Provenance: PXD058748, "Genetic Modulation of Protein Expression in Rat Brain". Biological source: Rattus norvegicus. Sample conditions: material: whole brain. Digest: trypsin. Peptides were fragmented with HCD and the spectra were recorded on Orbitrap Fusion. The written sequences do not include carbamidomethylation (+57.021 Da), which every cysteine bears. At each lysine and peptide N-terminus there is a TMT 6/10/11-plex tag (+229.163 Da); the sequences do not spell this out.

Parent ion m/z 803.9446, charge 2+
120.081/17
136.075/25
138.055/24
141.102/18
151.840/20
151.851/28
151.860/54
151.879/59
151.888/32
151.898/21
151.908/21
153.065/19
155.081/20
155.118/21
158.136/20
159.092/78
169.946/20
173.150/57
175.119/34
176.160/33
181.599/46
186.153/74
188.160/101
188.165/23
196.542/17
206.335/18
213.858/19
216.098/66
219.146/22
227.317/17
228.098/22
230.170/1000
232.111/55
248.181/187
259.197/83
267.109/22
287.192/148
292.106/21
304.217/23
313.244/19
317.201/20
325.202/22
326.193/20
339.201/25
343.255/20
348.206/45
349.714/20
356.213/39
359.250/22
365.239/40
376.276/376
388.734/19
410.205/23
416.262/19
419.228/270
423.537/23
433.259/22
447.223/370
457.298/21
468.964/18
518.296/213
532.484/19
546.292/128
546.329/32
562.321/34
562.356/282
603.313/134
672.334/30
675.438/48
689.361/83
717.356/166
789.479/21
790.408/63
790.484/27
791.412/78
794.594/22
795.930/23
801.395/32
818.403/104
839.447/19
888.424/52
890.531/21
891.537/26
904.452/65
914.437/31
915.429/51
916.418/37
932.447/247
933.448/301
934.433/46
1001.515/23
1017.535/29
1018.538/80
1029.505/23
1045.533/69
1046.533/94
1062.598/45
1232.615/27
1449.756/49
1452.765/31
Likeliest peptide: GCVGNTNIWK (confidence 99%)
Theoretical neutral mass: 1605.8703 Da
Share of listed intensity explained: 60%
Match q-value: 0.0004
Observed mass: 1605.875 Da
Order taken from the database: none
Ions assigned: Imm-W at 159.09, int NT at 216.10, tag ion at 230.17, a1+ at 259.20, b1+ at 287.19, y1-NH3+ at 359.25, y1+ at 376.28, a2+ at 419.23, b2+ at 447.22, a3+ at 518.30, b3+ at 546.29, y2+ at 562.36, b4+ at 603.31, y3+ at 675.44, a5+ at 689.36, b5+ at 717.36, y4+ at 789.48, a6+ at 790.41, b6+ at 818.40, y5+ at 890.53, a7+ at 904.45, b7-H2O+ at 914.44, b7-NH3+ at 915.43, b7+ at 932.45, a8+ at 1017.54, b8+ at 1045.53